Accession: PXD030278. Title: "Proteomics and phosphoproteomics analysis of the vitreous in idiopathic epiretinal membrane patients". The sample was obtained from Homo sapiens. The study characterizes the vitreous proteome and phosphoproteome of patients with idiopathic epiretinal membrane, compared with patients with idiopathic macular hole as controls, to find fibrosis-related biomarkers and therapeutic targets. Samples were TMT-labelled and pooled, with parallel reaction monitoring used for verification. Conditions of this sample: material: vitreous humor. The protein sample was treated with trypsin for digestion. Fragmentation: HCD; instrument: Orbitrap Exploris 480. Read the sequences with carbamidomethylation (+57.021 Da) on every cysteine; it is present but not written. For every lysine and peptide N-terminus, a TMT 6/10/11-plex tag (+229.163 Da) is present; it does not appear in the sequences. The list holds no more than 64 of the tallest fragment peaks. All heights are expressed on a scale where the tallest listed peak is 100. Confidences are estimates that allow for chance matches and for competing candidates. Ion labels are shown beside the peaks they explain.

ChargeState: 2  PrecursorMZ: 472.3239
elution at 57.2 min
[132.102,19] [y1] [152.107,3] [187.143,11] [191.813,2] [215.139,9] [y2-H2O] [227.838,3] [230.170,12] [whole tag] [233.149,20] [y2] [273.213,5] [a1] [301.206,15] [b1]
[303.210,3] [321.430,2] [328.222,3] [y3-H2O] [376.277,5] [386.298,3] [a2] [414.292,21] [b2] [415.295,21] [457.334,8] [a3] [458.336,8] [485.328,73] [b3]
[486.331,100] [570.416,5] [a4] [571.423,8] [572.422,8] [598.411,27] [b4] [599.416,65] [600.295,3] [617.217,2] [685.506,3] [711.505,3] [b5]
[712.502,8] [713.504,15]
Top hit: ALAILTL 0.50; alternatively AIALLTL 0.50
Mass alone cannot separate the I and L versions.
Observed mass: 942.633 Da